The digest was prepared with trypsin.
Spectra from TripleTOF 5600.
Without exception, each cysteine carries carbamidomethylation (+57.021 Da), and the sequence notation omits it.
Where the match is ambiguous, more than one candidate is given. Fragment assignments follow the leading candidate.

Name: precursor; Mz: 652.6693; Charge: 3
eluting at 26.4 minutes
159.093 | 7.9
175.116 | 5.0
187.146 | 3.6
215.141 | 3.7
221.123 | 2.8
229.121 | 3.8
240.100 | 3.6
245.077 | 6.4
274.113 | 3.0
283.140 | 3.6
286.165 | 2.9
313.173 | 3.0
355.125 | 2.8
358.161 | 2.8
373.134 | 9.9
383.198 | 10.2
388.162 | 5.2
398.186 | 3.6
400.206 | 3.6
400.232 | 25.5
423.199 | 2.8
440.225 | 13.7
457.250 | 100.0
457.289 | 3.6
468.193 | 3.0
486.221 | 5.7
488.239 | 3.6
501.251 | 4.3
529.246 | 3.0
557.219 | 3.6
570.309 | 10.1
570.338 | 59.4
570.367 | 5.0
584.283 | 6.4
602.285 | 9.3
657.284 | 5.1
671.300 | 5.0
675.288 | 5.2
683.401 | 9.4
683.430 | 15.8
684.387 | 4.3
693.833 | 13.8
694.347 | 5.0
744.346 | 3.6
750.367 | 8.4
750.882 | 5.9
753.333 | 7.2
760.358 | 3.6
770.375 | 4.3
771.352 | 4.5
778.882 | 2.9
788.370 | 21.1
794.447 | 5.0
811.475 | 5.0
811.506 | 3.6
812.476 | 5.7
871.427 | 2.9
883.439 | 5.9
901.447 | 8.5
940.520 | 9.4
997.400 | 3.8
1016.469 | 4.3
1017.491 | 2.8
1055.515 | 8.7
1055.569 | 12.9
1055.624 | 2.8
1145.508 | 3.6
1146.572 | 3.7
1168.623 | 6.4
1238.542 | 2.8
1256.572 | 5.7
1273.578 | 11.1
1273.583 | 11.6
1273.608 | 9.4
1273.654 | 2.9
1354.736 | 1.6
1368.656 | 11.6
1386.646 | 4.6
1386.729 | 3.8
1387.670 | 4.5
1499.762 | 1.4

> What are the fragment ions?
- y(1) +R, 175.12
- y(3) +PQ, 400.23
- y(4) +G, 457.25
- y(5) +L, 570.34
- y(6) +L, 683.43
- y(7) +Q, 811.48
- y(8) +E, 940.52
- y(9) +D, 1055.57
- y(10) +I, 1168.62
- y(11) +W, 1354.74
- y(14)(2+) +WSN, 871.43
- b(2) +IT, 215.14
- b(5) +WSN, 602.29
- b(6) +W, 788.37
- b(7) +I, 901.45
- b(8) +D, 1016.47
- b(9) +E, 1145.51
- b(10) +Q, 1273.58
- b(11) +L, 1386.65
- b(12) +L, 1499.76
- y(3)-NH3, 383.20
- y(4)-NH3, 440.23
- y(7)-NH3, 794.45
- b(5)-H2O, 584.28
- b(6)-H2O, 770.38
- b(6)-NH3, 771.35
- b(7)-H2O, 883.44
- b(10)-NH3, 1256.57
- b(11)-H2O, 1368.66
- a(2), 187.15
- internal DE, 245.08
- internal GPQ, 283.14
- internal DEQ-H2O, 355.13
- internal IDE, 358.16
- internal DEQ, 373.13
- internal WSN, 388.16
- internal IDEQ, 486.22
- immonium W, 159.09

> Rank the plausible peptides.
ITWSNWIDEQLLGPQR
Certainty: 99%

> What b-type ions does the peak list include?
b2, b5, b6, b7, b8, b9, b10, b11 and b12.

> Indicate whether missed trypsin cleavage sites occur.
None present.

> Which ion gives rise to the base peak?
Ion: y(4). m/z: 457.250. Corresponds to the last 4 residues (GPQR), charge 1+.

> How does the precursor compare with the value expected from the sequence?
-2.1 ppm, based on a calculated m/z of 652.6706.